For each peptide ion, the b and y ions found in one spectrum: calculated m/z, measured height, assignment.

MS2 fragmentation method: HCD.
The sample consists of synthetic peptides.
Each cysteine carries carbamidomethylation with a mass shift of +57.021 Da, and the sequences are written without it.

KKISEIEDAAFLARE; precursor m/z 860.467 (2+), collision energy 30
• 148.060   0.13 (y1)
• 257.197   0.55 (b2)
• 304.162   0.06 (y2)
• 370.281   0.70 (b3)
• 375.199   0.16 (y3)
• 457.313   0.14 (b4)
• 488.283   0.11 (y4)
• 586.356   0.34 (b5)
• 616.830   0.12 (b11^2+)
• 635.351   0.25 (y5)
• 673.372   0.09 (b12^2+)
• 699.440   0.38 (b6)
• 706.388   0.19 (y6)
• 777.425   0.73 (y7)
• 796.420   1.00 (y14^2+)
• 828.483   0.22 (b7)
• 892.452   0.40 (y8)
• 943.509   0.20 (b8)
• 1021.495   0.58 (y9)
• 1085.584   0.12 (b10)
• 1134.579   0.73 (y10)
• 1263.622   0.27 (y11)
• 1350.654   0.90 (y12)
• 1463.738   0.49 (y13)

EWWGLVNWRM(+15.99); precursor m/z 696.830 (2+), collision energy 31
• 166.053   0.07 (y1)
• 316.129   0.52 (b2)
• 322.154   0.18 (y2)
• 361.176   0.01 (y5^2+)
• 417.718   0.01 (y6^2+)
• 502.208   0.03 (b3)
• 508.234   0.23 (y3)
• 539.269   0.13 (y8^2+)
• 559.230   0.09 (b4)
• 622.277   0.73 (y4)
• 632.308   0.01 (y9^2+)
• 672.314   0.05 (b5)
• 721.345   0.77 (y5)
• 834.429   0.25 (y6)
• 891.451   1.00 (y7)
• 1077.530   0.49 (y8)
• 1227.606   0.01 (b9)

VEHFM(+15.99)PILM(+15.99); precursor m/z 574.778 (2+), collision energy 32
• 166.053   1.00 (y1)
• 229.118   0.02 (b2)
• 279.137   0.68 (y2)
• 330.644   0.09 (b5^2+)
• 366.177   0.18 (b3)
• 379.171   0.06 (b6^2+)
• 392.221   0.01 (y3)
• 435.713   0.05 (b7^2+)
• 489.274   0.12 (y4)
• 492.255   0.02 (b8^2+)
• 513.246   0.21 (b4)
• 636.310   0.01 (y5)
• 660.281   0.74 (b5)
• 757.334   0.08 (b6)
• 783.378   0.01 (y6)
• 870.418   0.34 (b7)
• 983.502   0.14 (b8)

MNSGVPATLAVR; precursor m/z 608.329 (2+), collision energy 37
• 175.119   0.09 (y1)
• 246.091   0.11 (b2)
• 274.187   0.01 (y2)
• 333.123   0.02 (b3)
• 345.224   0.02 (y3)
• 364.227   0.03 (y7^2+)
• 390.144   0.04 (b4)
• 458.309   0.02 (y4)
• 559.356   0.05 (y5)
• 630.393   0.04 (y6)
• 727.446   1.00 (y7)
• 826.515   0.03 (y8)
• 883.536   0.08 (y9)
• 970.568   0.18 (y10)
• 1084.611   0.04 (y11)

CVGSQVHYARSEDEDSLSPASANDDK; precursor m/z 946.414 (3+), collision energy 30
• 147.113   0.12 (y1)
• 260.106   0.25 (b2)
• 262.140   0.30 (y2)
• 317.128   0.09 (b3)
• 377.167   0.09 (y3)
• 409.188   0.09 (y8^2+)
• 491.210   0.14 (y4)
• 532.218   0.09 (b5)
• 631.287   0.07 (b6)
• 649.279   0.13 (y6)
• 745.328   0.40 (b13^2+)
• 768.346   0.10 (b7)
• 809.849   0.09 (b14^2+)
• 817.369   1.00 (y8)
• 867.363   0.40 (b15^2+)
• 904.401   0.46 (y9)
• 910.879   0.29 (b16^2+)
• 931.409   0.11 (b8)
• 953.917   0.55 (y18^2+)
• 967.421   0.35 (b17^2+)
• 1002.446   0.36 (b9)
• 1010.937   0.49 (b18^2+)
• 1035.448   0.44 (y19^2+)
• 1103.978   0.68 (y20^2+)
• 1153.512   0.14 (y21^2+)
• 1261.057   0.11 (y23^2+)
• 1289.568   0.72 (y24^2+)
• 1348.586   0.10 (y13)

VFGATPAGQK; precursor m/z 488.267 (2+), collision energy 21
• 147.113   0.01 (y1)
• 247.144   0.38 (b2)
• 304.166   0.07 (b3)
• 332.193   0.01 (y3)
• 365.198   0.01 (y8^2+)
• 375.203   0.05 (b4)
• 438.732   0.20 (y9^2+)
• 476.250   0.03 (b5)
• 500.283   0.11 (y5)
• 601.330   0.12 (y6)
• 644.340   0.01 (b7)
• 672.367   0.06 (y7)
• 729.389   1.00 (y8)
• 829.420   0.01 (b9)
• 876.457   0.12 (y9)

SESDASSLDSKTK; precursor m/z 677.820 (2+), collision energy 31
• 147.113   0.08 (y1)
• 217.082   1.00 (b2)
• 248.160   0.18 (y2)
• 304.114   0.15 (b3)
• 419.141   0.20 (b4)
• 463.287   0.30 (y4)
• 468.753   0.18 (y9^2+)
• 490.178   0.18 (b5)
• 526.267   0.05 (y10^2+)
• 569.783   1.00 (y11^2+)
• 578.314   0.24 (y5)
• 634.304   0.07 (y12^2+)
• 691.398   0.23 (y6)
• 778.430   0.49 (y7)
• 865.463   0.92 (y8)
• 936.500   0.45 (y9)
• 1051.527   0.34 (y10)
• 1138.559   0.92 (y11)
• 1208.528   0.09 (b12)

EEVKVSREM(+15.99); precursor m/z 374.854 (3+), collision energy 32
• 166.053   0.16 (y1)
• 295.096   0.02 (y2)
• 383.200   0.25 (y6^2+)
• 432.734   0.06 (y7^2+)
• 451.197   0.14 (y3)
• 538.229   1.00 (y4)
• 637.297   0.94 (y5)
• 765.392   0.11 (y6)

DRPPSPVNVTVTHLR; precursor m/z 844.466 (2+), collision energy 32
• 175.119   0.33 (y1)
• 272.135   0.45 (b2)
• 288.203   0.04 (y2)
• 425.262   0.03 (y3)
• 526.310   0.03 (y4)
• 553.273   0.03 (b5)
• 700.868   0.05 (b13^2+)
• 708.902   0.47 (y13^2+)
• 726.426   0.04 (y6)
• 749.394   0.03 (b7)
• 757.410   0.05 (b14^2+)
• 786.952   1.00 (y14^2+)
• 939.537   0.04 (y8)
• 1135.658   0.14 (y10)
• 1162.621   0.04 (b11)
• 1222.690   0.03 (y11)
• 1263.669   0.08 (b12)
• 1319.743   0.07 (y12)
• 1400.728   0.07 (b13)
• 1416.796   0.50 (y13)
• 1513.812   0.06 (b14)

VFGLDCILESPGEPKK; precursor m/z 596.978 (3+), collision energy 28
• 147.113   0.05 (y1)
• 247.144   0.22 (b2)
• 304.166   0.06 (b3)
• 328.192   0.05 (y6^2+)
• 371.708   0.04 (y7^2+)
• 372.261   0.16 (y3)
• 417.250   0.02 (b4)
• 492.772   0.02 (y9^2+)
• 532.277   0.02 (b5)
• 549.314   0.01 (y10^2+)
• 558.325   0.03 (y5)
• 629.329   0.06 (y11^2+)
• 655.377   0.20 (y6)
• 686.842   0.12 (y12^2+)
• 692.307   0.05 (b6)
• 742.409   0.18 (y7)
• 771.895   1.00 (y14^2+)
• 805.391   0.08 (b7)
• 845.429   0.44 (y15^2+)
• 871.452   0.19 (y8)
• 918.475   0.01 (b8)
• 984.536   0.14 (y9)
• 1047.518   0.02 (b9)
• 1372.678   0.02 (y12)

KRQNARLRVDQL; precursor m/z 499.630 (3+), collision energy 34
• 132.102   0.54 (y1)
• 260.160   0.23 (y2)
• 264.156   0.05 (b4^2+)
• 285.203   0.09 (b2)
• 377.725   0.45 (b6^2+)
• 485.793   0.15 (y8^2+)
• 512.318   0.16 (b8^2+)
• 561.852   0.10 (b9^2+)
• 598.342   0.20 (b5)
• 606.844   0.51 (y10^2+)
• 619.365   1.00 (b10^2+)
• 630.357   0.08 (y5)
• 743.441   0.16 (y6)

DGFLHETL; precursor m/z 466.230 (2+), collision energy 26
• 132.102   1.00 (y1)
• 173.056   0.23 (b2)
• 233.150   0.09 (y2)
• 320.124   0.09 (b3)
• 350.158   0.06 (b6^2+)
• 362.192   0.03 (y3)
• 380.205   0.21 (y6^2+)
• 400.682   0.11 (b7^2+)
• 499.251   0.19 (y4)
• 570.267   0.13 (b5)
• 612.335   0.27 (y5)
• 699.310   0.48 (b6)
• 759.404   0.23 (y6)
• 800.357   0.47 (b7)
• 816.425   0.21 (y7)